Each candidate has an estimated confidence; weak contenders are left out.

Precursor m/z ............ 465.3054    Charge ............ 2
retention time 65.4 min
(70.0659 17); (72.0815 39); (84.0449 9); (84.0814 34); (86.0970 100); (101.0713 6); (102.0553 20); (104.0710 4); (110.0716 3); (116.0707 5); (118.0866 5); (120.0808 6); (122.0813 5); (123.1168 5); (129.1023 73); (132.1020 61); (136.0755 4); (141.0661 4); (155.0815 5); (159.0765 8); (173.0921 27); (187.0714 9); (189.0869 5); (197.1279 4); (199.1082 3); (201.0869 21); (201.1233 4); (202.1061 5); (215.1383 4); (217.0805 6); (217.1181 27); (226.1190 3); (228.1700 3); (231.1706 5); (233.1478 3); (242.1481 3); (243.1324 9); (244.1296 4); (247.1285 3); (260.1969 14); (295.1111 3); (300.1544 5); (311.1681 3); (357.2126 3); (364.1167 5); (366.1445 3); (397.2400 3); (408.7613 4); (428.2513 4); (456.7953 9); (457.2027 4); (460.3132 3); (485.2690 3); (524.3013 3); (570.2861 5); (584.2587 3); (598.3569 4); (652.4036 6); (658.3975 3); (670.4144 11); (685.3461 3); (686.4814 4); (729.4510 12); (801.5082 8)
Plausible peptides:
1) KDLLTVKL (99%)
Calculated monoisotopic mass: 928.5957 Da; Bond coverage: 6 of 7; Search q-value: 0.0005; Observed mass: 928.596 Da; Residues whose order the peaks leave open: T5-V6
Peak annotations:
72.0815 → imm. V
84.0814 → imm. K-NH3
86.0970 → imm. L/I
132.1020 → y_1
226.1190 → b_2-H2O
244.1296 → b_2
260.1969 → y_2
357.2126 → b_3
456.7953 → prec-NH3++
460.3132 → y_4
652.4036 → b_6-H2O
670.4144 → b_6
686.4814 → y_6
801.5082 → y_7

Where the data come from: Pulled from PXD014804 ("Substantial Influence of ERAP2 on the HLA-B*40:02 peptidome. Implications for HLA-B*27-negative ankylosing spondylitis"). The sample was sourced from Homo sapiens. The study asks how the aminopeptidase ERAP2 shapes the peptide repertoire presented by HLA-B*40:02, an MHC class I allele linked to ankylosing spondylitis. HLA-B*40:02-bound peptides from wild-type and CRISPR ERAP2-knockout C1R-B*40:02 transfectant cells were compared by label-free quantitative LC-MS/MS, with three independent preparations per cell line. Recorded for this sample: strain: HMy2.C1R transfected with HLA-B*40:02; material: B lymphoblastoid cells; extract: HLA class I-bound peptides (W6/32 immunoaffinity, acid elution). Was there a digestion step? No, the peptides were measured without protease treatment. Spectra were recorded on Q Exactive using HCD fragmentation.